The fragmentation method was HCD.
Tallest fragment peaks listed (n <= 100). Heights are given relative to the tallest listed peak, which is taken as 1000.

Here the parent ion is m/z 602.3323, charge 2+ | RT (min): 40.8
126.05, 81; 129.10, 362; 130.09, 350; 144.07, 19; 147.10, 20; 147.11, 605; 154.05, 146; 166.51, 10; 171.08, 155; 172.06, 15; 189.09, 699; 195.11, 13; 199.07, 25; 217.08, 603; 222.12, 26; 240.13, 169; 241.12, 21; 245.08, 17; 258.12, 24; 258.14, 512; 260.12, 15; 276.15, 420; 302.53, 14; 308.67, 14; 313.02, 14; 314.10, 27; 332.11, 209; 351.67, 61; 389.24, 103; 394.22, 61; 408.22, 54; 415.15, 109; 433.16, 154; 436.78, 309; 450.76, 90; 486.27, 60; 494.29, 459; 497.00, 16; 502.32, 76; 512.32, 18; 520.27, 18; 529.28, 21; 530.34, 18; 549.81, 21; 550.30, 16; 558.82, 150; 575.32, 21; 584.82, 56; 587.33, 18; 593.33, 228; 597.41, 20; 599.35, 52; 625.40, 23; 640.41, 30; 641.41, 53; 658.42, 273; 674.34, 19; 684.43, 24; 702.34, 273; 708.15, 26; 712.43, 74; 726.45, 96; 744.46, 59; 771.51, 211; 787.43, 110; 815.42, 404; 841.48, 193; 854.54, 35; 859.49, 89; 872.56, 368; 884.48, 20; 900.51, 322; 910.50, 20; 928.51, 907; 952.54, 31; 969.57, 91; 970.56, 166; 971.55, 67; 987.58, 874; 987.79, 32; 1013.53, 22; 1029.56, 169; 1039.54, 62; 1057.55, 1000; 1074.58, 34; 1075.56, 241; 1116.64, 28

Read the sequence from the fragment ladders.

With m/z 602.3323 and charge 2+, the precursor has a neutral mass of 1202.650 Da.

y ladder, starting at 19.018 for water plus a proton, read from the C-terminus:
y1 147.11: +128.09 = K
y2 276.15: +129.04 = E
y3 389.24: +113.09 = L/I
y4 502.32: +113.08 = L/I
y5 658.42: +156.10 = R
y6 771.51: +113.09 = L/I
y7 872.56: +101.05 = T
y8 987.58: +115.02 = D
Last y ion to whole peptide (MH+): 216.08 = tentatively D + T, or E + S, order unknown

Start at 1.007 (a proton) and follow the b series from the N-terminus:
b2 217.08: +216.07 = tentatively D + T, or E + S, order unknown
b3 332.11: +115.03 = D
b4 433.16: +101.05 = T
b6 702.34: +269.18 = tentatively L/I + R, order unknown
b7 815.42: +113.08 = L/I
b8 928.51: +113.09 = L/I
b9 1057.55: +129.04 = E
What is left from the last b ion to MH+ less water: 128.10 = K

What the steps support is [216.07 Da]DTLRLLEK; they leave the rest open. L is written for L/I.

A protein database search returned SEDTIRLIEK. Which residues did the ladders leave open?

216.07 Da is SE, whose residues add up to 216.075.
Total: 1202.651 Da calculated, 1202.650 Da from the precursor.

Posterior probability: 99%
Fragment assignments: 147.11 -> y1+ | 276.15 -> y2+ | 389.24 -> y3+ | 502.32 -> y4+ | 658.42 -> y5+ | 771.51 -> y6+ | 872.56 -> y7+ | 436.78 -> y7++ | 987.58 -> y8+ | 494.29 -> y8++ | 558.82 -> y9++ | 217.08 -> b2+ | 332.11 -> b3+ | 433.16 -> b4+ | 702.34 -> b6+ | 351.67 -> b6++ | 815.42 -> b7+ | 408.22 -> b7++ | 928.51 -> b8+ | 1057.55 -> b9+ | 529.28 -> b9++ | 129.10 -> y1-H2O+ | 130.09 -> y1-NH3+ | 258.14 -> y2-H2O+ | 640.41 -> y5-H2O+ | 854.54 -> y7-H2O+ | 969.57 -> y8-H2O+ | 970.56 -> y8-NH3+ | 549.81 -> y9-H2O++ | 550.30 -> y9-NH3++ | 199.07 -> b2-H2O+ | 314.10 -> b3-H2O+ | 415.15 -> b4-H2O+ | 910.50 -> b8-H2O+ | 1039.54 -> b9-H2O+ | 520.27 -> b9-H2O++ | 189.09 -> a2+ | 787.43 -> a7+ | 900.51 -> a8+ | 1029.56 -> a9+ | 593.33 -> prec-H2O++ | 245.08 -> int ED | 486.27 -> int DTIR | 512.32 -> int RLIE